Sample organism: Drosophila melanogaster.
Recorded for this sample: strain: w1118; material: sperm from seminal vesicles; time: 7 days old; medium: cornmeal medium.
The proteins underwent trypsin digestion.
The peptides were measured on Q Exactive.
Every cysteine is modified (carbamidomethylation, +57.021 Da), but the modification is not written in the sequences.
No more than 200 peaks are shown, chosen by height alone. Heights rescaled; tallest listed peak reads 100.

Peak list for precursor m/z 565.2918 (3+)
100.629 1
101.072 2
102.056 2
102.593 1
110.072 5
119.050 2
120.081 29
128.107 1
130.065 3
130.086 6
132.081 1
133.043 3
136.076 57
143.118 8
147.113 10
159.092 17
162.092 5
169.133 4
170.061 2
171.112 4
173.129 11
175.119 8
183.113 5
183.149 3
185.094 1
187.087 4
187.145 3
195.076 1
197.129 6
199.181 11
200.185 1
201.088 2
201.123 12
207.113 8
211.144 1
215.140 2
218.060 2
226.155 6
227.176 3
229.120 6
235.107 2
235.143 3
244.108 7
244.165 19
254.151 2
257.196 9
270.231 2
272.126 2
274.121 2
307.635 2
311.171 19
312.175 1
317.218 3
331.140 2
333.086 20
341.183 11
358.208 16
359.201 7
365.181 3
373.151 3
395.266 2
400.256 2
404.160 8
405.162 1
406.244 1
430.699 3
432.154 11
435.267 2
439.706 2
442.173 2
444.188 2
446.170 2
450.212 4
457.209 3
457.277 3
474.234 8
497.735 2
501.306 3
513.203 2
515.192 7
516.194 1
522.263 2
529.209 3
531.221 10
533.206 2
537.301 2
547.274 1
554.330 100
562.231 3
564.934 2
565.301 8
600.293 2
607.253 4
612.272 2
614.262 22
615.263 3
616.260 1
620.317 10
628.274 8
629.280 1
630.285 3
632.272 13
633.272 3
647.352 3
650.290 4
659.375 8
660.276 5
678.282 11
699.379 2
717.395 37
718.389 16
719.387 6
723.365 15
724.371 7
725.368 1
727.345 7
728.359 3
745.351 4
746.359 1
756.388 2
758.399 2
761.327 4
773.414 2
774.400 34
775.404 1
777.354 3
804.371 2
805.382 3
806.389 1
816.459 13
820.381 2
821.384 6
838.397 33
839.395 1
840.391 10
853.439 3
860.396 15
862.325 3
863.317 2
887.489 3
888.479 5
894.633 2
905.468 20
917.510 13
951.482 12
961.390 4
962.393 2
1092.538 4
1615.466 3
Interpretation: FSGWEAVTVYPVNPK
Est. probability: 99%
Modified residues: none | Calculated monoisotopic mass: 1692.8512 Da | Explained intensity: 49% | Bonds covered: 11 of 14 | Precursor neutral mass: 1692.854 Da | Residues whose order the peaks leave open: F1-S2, G3-E5
Assigned peaks: 102.056 = imm(E) | 120.081 = imm(F) | 130.086 = y1-NH3 | 136.076 = imm(Y) | 143.118 = int. AV-CO | 147.113 = y1 | 159.092 = imm(W) | 169.133 = int. PV-CO | 171.112 = int. AV | 173.129 = int. VT-CO | 183.113 = int. VT-H2O | 197.129 = int. PV | 201.088 = int. EA | 201.123 = int. VT | 207.113 = a2 | 226.155 = y2-H2O | 235.107 = b2 | 244.108 = int. GW | 244.165 = y2 | 274.121 = b3-H2O | 311.171 = int. PVN | 312.175 = int. PVN isotope | 331.140 = int. SGW | 341.183 = y3-NH3 | 358.208 = y3 | 359.201 = y6++ | 373.151 = int. GWE | 444.188 = int. GWEA | 457.277 = y4 | 474.234 = int. YPVN | 537.301 = y5-NH3 | 554.330 = y5 | 607.253 = b5 | 650.290 = a6 | 660.276 = b6-H2O | 678.282 = b6 | 717.395 = y6 | 777.354 = b7 | 816.459 = y7 | 860.396 = b8-H2O | 917.510 = y8